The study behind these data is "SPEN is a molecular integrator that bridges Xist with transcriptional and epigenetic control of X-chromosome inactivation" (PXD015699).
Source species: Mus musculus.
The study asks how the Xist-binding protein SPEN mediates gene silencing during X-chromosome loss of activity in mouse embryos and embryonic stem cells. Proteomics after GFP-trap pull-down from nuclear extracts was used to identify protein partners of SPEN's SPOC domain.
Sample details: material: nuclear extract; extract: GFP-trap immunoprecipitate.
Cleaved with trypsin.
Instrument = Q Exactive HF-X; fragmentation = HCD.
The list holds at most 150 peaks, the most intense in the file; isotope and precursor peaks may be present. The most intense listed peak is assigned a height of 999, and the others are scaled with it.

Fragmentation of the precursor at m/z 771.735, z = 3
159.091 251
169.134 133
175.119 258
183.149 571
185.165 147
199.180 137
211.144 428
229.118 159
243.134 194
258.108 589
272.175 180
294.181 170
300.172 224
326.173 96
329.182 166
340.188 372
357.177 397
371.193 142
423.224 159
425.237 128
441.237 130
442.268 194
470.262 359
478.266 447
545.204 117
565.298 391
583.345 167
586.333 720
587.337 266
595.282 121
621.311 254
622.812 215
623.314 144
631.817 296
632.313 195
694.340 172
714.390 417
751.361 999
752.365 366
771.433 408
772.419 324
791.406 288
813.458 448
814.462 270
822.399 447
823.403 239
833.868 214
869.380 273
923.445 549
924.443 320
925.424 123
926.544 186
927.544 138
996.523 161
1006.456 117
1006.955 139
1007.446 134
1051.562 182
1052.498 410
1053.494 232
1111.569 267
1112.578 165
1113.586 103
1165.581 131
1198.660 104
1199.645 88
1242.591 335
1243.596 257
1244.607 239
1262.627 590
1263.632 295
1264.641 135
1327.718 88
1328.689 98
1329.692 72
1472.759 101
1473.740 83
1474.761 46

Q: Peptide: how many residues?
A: 22 residues.

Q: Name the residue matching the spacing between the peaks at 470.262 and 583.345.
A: The match is leucine or isoleucine (L/I): gap 113.083, residue mass 113.084.

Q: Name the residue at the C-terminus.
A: Lysine (K)

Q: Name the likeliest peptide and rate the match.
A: GAEVLLEEPLPLETAGESPSFK
Probability correct: 99%

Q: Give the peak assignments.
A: 294.181 -> y2; 478.266 -> y4; 565.298 -> y5; 694.340 -> y6; 751.361 -> y7; 822.399 -> y8; 923.445 -> y9; 1052.498 -> y10; 1165.581 -> y11; 1262.627 -> y12; 631.817 -> y12(2+); 1472.759 -> y14; 258.108 -> b3; 357.177 -> b4; 470.262 -> b5; 583.345 -> b6; 1051.562 -> b10; 622.812 -> y12-H2O(2+); 329.182 -> a4; 442.268 -> a5; 183.149 -> int PL-CO; 211.144 -> int PL; 229.118 -> int EV; 243.134 -> int LE; 340.188 -> int EPL; 441.237 -> int PLET; 623.314 -> y12-H2O(2+) iso1; 632.313 -> y12(2+) iso1; 752.365 -> y7 iso1; 823.403 -> y8 iso1; 924.443 -> y9 iso1; 1053.494 -> y10 iso1; 1263.632 -> y12 iso1; 1264.641 -> y12 iso2

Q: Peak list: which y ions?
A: y2, y4, y5, y6, y7, y8, y9, y10, y11, y12 and y14.

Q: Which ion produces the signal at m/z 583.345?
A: The peak at m/z 583.345 is assigned to b6, which represents the first 6 residues (GAEVLL), charge 1+.

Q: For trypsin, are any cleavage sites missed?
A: Zero.

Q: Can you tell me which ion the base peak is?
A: The ion y7 gives the peak at m/z 751.361; it corresponds to the last 7 residues (GESPSFK), charge 1+.